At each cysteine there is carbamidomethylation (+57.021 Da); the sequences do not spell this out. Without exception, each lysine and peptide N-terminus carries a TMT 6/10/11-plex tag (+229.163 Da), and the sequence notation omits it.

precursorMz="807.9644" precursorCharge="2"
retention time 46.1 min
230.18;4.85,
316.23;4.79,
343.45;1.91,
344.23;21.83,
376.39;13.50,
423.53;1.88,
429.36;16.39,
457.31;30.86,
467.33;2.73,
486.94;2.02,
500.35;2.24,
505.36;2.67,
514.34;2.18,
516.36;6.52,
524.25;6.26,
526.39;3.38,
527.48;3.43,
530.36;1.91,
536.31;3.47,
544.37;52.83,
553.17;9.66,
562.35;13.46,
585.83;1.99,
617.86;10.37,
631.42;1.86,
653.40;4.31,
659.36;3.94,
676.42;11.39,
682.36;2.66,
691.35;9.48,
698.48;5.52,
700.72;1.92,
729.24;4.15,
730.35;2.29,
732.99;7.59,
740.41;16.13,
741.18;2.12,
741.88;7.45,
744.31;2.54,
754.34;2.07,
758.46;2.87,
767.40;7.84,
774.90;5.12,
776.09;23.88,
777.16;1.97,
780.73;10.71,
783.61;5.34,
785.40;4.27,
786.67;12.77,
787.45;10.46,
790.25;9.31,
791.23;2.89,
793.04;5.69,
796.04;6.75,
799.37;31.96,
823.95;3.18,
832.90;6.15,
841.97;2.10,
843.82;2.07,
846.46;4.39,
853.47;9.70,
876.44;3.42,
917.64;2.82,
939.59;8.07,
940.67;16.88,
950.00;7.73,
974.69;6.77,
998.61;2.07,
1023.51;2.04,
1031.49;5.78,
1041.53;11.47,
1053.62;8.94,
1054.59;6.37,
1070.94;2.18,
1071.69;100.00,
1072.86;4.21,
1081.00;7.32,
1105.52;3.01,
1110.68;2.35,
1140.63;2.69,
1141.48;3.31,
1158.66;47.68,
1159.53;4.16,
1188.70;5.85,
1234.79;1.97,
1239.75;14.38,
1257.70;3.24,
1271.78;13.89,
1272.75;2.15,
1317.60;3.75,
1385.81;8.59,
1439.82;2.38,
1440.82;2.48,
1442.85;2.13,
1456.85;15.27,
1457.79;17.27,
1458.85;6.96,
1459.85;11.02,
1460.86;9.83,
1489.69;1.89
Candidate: NISPGLQNGEK
Match probability: 99%
Also possible: none
Modifications: only the fixed ones; Chemical formula: C64[13C]8H121N17[15N]2O22; Precursor mass error: -0.0 ppm; Explained intensity: 51%; Cleavages seen: 9 of 10; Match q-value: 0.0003; Source protein: 1-phosphatidylinositol 3-phosphate 5-kinase (PIKFYVE, Q9Y2I7); Organism: Homo sapiens; Measured neutral mass: 1613.914 Da; Residues the ladder does not order: L6-Q7
Assigned peaks: 316.23 is a1, 344.23 is b1, 376.39 is y1, 429.36 is a2, 457.31 is b2, 505.36 is y2, 516.36 is a3, 526.39 is b3-H2O, 536.31 is y8++, 544.37 is b3, 562.35 is y3, 659.36 is y4-NH3, 676.42 is y4, 698.48 is b5, 799.37 is p-H2O++, 917.64 is y6, 939.59 is b7, 974.69 is y7, 1053.62 is b8, 1071.69 is y8, 1072.86 is y8 13C, 1110.68 is b9, 1140.63 is y9-H2O, 1158.66 is y9, 1159.53 is y9 13C, 1239.75 is b10, 1271.78 is y10, 1272.75 is y10 13C

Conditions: This sample is of Homo sapiens origin. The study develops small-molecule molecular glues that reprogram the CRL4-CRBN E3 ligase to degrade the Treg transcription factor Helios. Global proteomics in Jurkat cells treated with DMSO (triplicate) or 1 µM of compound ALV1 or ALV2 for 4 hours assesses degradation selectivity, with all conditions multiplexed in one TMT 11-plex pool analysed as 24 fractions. For digestion, trypsin was used. Instrument and fragmentation method: Orbitrap Fusion Lumos, CID. Expect fragment mass errors of up to 0.5 m/z.